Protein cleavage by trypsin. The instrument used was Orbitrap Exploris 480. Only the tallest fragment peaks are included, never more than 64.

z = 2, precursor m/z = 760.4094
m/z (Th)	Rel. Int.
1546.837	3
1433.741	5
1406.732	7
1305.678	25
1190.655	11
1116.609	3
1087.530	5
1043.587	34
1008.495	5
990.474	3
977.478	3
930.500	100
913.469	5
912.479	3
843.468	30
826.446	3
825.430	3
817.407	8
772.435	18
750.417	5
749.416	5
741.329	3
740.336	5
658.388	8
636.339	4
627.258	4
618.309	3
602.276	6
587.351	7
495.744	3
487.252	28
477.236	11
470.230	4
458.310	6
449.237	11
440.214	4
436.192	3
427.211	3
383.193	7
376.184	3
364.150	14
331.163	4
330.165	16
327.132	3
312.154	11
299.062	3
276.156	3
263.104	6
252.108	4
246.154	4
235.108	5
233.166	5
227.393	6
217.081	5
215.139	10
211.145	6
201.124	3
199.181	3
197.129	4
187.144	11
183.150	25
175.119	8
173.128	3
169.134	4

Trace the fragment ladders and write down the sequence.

Precursor (2+) at m/z 760.4094: neutral mass 1518.804 Da.

y series | from C-terminus | start H2O + H+ (19.018):
y1 175.119: +156.101 = R
y2 246.154: +71.035 = A
y4 458.310: +212.156 = possibly L/I + V (order not shown)
y5 587.351: +129.041 = E
y6 658.388: +71.037 = A
y7 772.435: +114.047 = N
y8 843.468: +71.033 = A
y9 930.500: +87.032 = S
y10 1043.587: +113.087 = L/I
y11 1190.655: +147.068 = F
y12 1305.678: +115.023 = D
y13 1406.732: +101.054 = T
Gap between the last y ion and the whole peptide (MH+): 113.08 = L/I

The b ladder begins at 1.007 (a proton) and is read from the N-terminus:
b2 215.139: +214.132 = possibly L/I + T (order not shown)
b3 330.165: +115.026 = D
b4 477.236: +147.071 = F

Together the steps give LTDFLSANAE<gap 212.156>AR, with each open stretch written as its mass. Mass does not tell L from I, so L stands for either.

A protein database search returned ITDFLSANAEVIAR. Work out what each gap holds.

212.156 Da is VI, whose residues add up to 212.152.
Peptide mass: 1518.804 Da (calculated).

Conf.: confident, 99%
Interpreted peaks: y1 +R 175.119 | y2 +A 246.154 | y4 +VI 458.310 | y5 +E 587.351 | y6 +A 658.388 | y7 +N 772.435 | y8 +A 843.468 | y9 +S 930.500 | y10 +L 1043.587 | y11 +F 1190.655 | y12 +D 1305.678 | y13 +T 1406.732 | b2 +IT 215.139 | b3 +D 330.165 | b4 +F 477.236 | y8-NH3 826.446 | y9-H2O 912.479 | y9-NH3 913.469 | b2-H2O 197.129 | b3-H2O 312.154 | a2 187.144 | a4 449.237 | internal LS-CO 173.128 | internal LS 201.124 | internal TD 217.081 | internal DF-CO 235.108 | internal DF 263.104 | internal TDF 364.150 | internal DFL 376.184